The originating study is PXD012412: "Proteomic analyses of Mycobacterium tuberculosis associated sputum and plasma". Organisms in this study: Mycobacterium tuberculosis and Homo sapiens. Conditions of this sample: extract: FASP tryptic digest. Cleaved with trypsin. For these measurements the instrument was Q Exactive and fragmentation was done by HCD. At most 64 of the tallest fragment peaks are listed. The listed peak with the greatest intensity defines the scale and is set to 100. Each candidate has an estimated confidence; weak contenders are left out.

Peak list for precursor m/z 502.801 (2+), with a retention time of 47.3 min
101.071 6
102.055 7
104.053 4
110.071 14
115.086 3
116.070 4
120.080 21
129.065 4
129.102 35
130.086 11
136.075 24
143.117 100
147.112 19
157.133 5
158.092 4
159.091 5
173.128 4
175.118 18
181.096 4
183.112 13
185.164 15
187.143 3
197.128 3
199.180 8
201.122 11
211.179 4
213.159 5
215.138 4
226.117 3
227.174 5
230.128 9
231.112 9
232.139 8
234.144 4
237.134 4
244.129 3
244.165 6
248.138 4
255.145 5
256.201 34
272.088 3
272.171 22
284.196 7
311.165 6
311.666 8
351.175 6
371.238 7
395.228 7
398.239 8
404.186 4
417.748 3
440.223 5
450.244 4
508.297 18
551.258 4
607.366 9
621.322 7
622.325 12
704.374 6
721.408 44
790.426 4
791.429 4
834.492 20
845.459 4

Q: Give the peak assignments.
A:
y1	175.118
y2	272.171
y3	371.238
y4	508.297
y5	607.366
y6	721.408
y7	834.492
y7++	417.748
b2	284.196
b3	398.239
y1-NH3	158.092
y2-NH3	255.145
y6-NH3	704.374
a1	143.117
a2	256.201
int. VP	197.128
int. VH	237.134
int. NVH	351.175
int. NVHV	450.244
immonium H	110.071

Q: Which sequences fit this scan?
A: (+57.02)-ILNVHVPR - 85%